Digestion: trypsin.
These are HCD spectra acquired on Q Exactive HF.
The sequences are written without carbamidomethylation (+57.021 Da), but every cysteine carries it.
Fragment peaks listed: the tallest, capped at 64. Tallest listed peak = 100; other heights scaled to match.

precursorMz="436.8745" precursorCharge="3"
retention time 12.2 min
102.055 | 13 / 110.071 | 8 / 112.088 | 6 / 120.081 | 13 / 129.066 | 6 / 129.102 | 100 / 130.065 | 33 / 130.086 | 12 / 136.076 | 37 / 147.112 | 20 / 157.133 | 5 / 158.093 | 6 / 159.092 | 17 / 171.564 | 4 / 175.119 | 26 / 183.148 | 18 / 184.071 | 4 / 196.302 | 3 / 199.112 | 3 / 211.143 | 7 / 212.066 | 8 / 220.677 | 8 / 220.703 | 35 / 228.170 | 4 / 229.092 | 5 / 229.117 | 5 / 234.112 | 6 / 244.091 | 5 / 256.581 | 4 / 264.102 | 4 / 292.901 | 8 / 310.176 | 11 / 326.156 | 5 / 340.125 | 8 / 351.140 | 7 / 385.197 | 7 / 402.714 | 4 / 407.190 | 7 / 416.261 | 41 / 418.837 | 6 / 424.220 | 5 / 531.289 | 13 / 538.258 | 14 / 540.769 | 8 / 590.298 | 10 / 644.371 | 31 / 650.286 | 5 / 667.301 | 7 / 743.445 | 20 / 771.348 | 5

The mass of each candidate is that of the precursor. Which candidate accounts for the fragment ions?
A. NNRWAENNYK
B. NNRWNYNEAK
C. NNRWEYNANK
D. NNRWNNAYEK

A. Matching b and y ions: 9 for A, 4 for B, 4 for C and 4 for D.

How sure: secure, 99%
Ions assigned:
102.055: immonium E
112.088: immonium R-NH3
129.102: y(1)-H2O
130.086: y(1)-NH3
136.076: immonium Y
147.112: y(1)
159.092: immonium W
212.066: b(2)-NH3
229.092: b(2)
310.176: y(2)
385.197: b(3)
407.190: y(3)-NH3
424.220: y(3)
538.258: y(4)
540.769: y(8)^2+
650.286: y(5)-NH3
667.301: y(5)
771.348: b(6)